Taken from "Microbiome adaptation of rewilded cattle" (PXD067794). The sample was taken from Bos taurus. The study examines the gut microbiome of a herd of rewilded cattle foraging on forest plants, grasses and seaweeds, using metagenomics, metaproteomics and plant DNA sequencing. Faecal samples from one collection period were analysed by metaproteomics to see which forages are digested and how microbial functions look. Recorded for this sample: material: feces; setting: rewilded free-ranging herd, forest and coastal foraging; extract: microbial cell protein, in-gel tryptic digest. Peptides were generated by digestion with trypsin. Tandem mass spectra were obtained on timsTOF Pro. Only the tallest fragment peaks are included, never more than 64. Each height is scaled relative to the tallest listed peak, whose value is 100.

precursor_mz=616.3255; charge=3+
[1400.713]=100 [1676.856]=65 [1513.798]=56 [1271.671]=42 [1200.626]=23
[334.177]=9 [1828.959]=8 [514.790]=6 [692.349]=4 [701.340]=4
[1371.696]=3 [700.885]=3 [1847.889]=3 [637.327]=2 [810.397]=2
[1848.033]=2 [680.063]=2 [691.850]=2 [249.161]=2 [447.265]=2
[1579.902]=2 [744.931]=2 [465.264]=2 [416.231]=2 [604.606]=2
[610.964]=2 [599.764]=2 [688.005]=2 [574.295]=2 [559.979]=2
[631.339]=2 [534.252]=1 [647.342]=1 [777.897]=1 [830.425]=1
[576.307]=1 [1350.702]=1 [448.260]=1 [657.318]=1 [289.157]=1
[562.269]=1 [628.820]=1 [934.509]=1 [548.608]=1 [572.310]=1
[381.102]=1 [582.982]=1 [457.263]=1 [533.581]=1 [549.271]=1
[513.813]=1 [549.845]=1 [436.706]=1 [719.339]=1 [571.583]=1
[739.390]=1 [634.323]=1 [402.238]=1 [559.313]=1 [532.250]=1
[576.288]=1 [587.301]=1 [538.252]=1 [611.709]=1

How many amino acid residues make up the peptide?
The peptide has 16 residues.

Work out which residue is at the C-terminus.
The residue is arginine (R).

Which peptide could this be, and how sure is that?
GLYLEAGDVVLRQEER
Probability correct: 99%

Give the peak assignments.
334.177 [b3], 447.265 [b4], 465.264 [y7^2+], 514.790 [y8^2+], 572.310 [y9^2+], 576.307 [b5], 647.342 [b6], 691.850 [y12-18^2+], 692.349 [y12-17^2+], 830.425 [y14-17^2+], 1200.626 [y10], 1271.671 [y11], 1400.713 [y12], 1513.798 [y13], 1676.856 [y14]

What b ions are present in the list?
b3, b4, b5 and b6.